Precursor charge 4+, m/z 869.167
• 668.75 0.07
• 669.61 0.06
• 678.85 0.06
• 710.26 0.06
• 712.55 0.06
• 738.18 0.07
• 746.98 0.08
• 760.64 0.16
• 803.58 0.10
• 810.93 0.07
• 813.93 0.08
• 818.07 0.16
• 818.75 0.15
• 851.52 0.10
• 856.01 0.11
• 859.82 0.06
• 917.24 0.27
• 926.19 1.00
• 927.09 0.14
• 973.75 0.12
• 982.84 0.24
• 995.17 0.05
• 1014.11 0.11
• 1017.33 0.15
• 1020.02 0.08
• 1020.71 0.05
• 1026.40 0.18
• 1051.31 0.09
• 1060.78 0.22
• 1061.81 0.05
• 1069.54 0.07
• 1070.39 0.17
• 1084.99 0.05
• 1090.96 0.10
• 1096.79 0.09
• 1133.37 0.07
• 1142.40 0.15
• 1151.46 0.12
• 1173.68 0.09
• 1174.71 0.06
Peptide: SVTEGSN(+0.98)GIDVIYSSLDTDTNITSTQTAVDGRR [40%]; else SVTEGSNGIDVIYSSLDTDTNITSTQ(+0.98)TAVDGRR [10%]; else SVTEGSNGIDVIYSSLDTDTN(+0.98)ITSTQTAVDGRR [10%]
Ions assigned (best match):
* 926.19 = y17²⁺
* 982.84 = y18²⁺
* 1060.78 = b11
* 1026.40 = y19²⁺
* 760.64 = y14²⁺
* 1017.33 = y19-H2O²⁺
* 1142.40 = b22²⁺ or y21-H2O²⁺
* 1151.46 = y21²⁺
* 803.58 = b16-H2O²⁺
* 1090.96 = y10 or y31-H2O³⁺
* 1173.68 = b12 or y11-H2O
* 1133.37 = b22-H2O²⁺
* 710.26 = y13²⁺
* 1061.81 = b11 M+1

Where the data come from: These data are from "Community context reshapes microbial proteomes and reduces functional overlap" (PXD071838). Proteolysis: trypsin. Fragmentation was carried out by CID. Fragment m/z values are accurate only to about 0.5.